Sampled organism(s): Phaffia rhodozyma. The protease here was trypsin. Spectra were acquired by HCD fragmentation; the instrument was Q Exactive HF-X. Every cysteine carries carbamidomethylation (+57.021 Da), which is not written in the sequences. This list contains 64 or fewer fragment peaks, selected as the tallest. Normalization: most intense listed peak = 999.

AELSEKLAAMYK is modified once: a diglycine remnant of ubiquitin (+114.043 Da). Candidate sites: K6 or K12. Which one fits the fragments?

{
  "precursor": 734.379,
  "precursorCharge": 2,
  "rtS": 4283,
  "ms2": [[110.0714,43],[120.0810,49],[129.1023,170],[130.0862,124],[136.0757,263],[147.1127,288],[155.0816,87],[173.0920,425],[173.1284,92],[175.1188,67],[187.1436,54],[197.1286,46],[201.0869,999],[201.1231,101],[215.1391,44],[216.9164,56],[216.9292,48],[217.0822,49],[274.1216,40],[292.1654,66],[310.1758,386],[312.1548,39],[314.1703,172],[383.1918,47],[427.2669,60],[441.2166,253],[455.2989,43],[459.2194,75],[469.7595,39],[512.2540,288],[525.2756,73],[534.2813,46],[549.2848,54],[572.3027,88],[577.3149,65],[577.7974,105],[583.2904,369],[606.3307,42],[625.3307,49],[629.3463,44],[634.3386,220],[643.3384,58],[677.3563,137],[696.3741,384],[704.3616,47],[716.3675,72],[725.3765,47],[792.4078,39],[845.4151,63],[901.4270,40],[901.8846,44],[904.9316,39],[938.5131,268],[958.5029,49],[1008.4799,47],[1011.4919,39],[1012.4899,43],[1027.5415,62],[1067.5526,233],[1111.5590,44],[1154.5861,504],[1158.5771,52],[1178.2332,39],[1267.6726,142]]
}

The site that agrees with y2 at 310.1758, y5 at 583.2904 and y6 at 696.3741 is K6 and not K12. K6 is the modified position, so the peptide reads AELSEK[+114.0429]LAAMYK.

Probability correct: 99%
Assignments:
y1-H2O: 129.10
y1-NH3: 130.09
Y immonium: 136.08
y1: 147.11
a2: 173.09
LS-CO internal: 173.13
b2: 201.09
LS internal: 201.12
SE internal: 217.08
AAM internal: 274.12
y2-H2O: 292.17
y2: 310.18
b3: 314.17
b4-H2O: 383.19
K[+114.0429]LA internal: 427.27
y3: 441.22
SEK[+114.0429] internal: 459.22
y7²⁺: 469.76
y4: 512.25
y8-H2O²⁺: 525.28
y8²⁺: 534.28
LSEK[+114.0429] internal: 572.30
y9²⁺: 577.80
y5: 583.29
y10-H2O²⁺: 625.33
y10²⁺: 634.34
y6: 696.37
prec-H2O²⁺: 725.38
y7: 938.51
b9: 1027.54
y8: 1067.55
y9: 1154.59
b10: 1158.58
y10: 1267.67